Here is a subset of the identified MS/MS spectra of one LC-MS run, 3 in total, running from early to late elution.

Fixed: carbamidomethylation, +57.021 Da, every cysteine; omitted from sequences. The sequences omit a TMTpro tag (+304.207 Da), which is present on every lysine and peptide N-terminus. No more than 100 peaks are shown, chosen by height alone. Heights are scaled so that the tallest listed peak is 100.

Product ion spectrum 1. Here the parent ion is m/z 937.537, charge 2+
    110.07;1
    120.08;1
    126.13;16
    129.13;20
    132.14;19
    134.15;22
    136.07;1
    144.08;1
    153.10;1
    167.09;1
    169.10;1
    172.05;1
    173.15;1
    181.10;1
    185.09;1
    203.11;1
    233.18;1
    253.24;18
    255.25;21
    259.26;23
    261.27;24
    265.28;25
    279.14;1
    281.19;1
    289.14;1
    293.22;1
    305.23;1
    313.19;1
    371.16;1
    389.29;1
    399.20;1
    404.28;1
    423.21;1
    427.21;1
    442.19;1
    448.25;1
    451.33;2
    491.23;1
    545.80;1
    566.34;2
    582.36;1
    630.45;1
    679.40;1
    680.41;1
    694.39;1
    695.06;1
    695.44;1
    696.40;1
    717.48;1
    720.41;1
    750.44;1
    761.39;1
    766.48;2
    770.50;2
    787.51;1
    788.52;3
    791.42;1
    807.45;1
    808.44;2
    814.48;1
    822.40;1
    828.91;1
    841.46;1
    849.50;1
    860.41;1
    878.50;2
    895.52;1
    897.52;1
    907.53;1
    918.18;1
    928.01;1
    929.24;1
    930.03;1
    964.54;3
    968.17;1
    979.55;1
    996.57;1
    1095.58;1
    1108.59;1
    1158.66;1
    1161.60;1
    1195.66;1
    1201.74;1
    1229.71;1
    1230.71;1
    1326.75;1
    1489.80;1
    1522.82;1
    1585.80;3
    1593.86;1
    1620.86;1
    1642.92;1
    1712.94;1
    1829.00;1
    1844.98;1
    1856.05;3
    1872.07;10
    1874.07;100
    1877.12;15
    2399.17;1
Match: NFLAQTEALMK (prob. 90%)
PTMs: only the fixed ones; Chemical formula: C72[13C]14H142N16[15N]4O23S; Intensity explained: 24%; Neutral mass: 1873.059 Da
Peak assignments: tag reporter 126.13 | tag reporter 129.13 | tag reporter 132.14 | tag reporter 134.15 | y2 582.36 | b3 679.40 | b3 isotope 680.41 | y3 695.44 | b4 750.44 | y4 766.48 | b5 878.50 | y5 895.52 | b6 979.55 | y6 996.57 | b7 1108.59 | b8-H2O 1161.60 | y8 1195.66

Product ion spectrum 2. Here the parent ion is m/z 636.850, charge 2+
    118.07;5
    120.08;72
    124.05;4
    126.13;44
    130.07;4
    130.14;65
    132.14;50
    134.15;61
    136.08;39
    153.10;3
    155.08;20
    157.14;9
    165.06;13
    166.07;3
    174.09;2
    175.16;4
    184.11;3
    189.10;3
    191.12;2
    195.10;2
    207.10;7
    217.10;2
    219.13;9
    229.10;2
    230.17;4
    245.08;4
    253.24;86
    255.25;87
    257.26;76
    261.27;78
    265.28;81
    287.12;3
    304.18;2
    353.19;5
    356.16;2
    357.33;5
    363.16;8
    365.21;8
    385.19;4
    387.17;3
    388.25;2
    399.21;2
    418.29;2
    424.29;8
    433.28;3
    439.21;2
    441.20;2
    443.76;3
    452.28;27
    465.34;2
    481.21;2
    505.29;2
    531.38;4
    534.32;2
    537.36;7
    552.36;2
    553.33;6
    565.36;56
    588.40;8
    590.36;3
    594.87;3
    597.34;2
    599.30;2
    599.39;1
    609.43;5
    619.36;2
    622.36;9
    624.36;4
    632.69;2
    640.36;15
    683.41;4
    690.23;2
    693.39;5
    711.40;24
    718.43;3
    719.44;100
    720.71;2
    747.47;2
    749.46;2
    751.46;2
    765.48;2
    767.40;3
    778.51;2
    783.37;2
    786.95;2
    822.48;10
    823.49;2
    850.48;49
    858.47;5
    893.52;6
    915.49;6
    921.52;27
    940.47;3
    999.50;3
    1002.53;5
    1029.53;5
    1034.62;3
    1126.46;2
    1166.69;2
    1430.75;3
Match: FLPGMAIGY (prob. 95%)
PTMs: only the fixed ones; Chemical formula: C55[13C]7H94N10[15N]2O14S; Intensity explained: 46%; Neutral mass: 1271.685 Da
Peak assignments: F immonium 120.08 | tag reporter 126.13 | tag reporter 130.14 | tag reporter 132.14 | tag reporter 134.15 | Y immonium 136.08 | internal LPGM 399.21 | a1 424.29 | b1 452.28 | a2 537.36 | b2 565.36 | b4 719.44 | a5 822.48 | a5 isotope 823.49 | b5 850.48 | a6 893.52 | b6 921.52

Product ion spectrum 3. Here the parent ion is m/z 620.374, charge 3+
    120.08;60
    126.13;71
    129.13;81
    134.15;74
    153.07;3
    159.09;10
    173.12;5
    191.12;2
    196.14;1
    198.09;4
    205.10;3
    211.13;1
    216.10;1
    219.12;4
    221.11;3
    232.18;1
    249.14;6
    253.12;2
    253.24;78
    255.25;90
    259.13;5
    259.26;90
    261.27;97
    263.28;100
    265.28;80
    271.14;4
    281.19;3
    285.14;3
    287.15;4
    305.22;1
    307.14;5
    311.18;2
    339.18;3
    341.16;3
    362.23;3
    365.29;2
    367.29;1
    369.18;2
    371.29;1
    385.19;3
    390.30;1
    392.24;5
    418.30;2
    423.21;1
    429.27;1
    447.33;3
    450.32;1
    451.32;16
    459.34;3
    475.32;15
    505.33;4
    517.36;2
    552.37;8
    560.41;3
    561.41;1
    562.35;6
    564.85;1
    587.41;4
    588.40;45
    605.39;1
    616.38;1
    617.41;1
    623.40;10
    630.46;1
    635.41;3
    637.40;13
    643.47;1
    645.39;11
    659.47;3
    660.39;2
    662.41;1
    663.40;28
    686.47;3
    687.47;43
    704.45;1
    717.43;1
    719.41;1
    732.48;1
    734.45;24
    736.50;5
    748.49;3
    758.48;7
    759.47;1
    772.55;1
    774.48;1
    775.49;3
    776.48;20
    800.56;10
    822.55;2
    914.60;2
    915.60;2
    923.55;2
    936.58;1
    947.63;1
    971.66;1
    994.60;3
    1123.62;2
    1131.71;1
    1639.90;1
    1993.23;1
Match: SIGTIFAELATK (prob. 99%)
PTMs: only the fixed ones; Chemical formula: C73[13C]14H145N15[15N]4O24; Intensity explained: 33%; Neutral mass: 1858.100 Da
Peak assignments: F immonium 120.08 | tag reporter 126.13 | tag reporter 129.13 | tag reporter 134.15 | cleaved tag 305.22 | b1 392.24 | y1 451.32 | b2 505.33 | y2 552.37 | b3 562.35 | y3-H2O 605.39 | y3 623.40 | a4 635.41 | b4-H2O 645.39 | b4 663.40 | a5 748.49 | b5-H2O 758.48 | b5 776.48 | b6 923.55 | y6 936.58 | b7 994.60 | b8 1123.62

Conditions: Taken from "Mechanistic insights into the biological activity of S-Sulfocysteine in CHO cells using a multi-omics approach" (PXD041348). The sample was obtained from Cricetulus griseus. Sample conditions: run type: fraction series; strain: CHO-K1 GS; material: cells; extract: tryptic peptides, high pH reversed-phase fraction; fraction: fraction 4. Proteins were proteolysed with trypsin. Instrument: timsTOF Pro.